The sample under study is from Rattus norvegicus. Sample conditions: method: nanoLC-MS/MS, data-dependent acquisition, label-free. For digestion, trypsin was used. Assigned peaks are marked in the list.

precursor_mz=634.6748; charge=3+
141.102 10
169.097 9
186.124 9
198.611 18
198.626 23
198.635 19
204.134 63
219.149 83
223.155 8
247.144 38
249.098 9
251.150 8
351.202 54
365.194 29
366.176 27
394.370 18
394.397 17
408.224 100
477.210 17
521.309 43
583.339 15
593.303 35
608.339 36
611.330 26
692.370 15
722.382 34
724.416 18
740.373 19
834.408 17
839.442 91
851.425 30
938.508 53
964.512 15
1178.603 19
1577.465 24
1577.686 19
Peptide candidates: no reliable match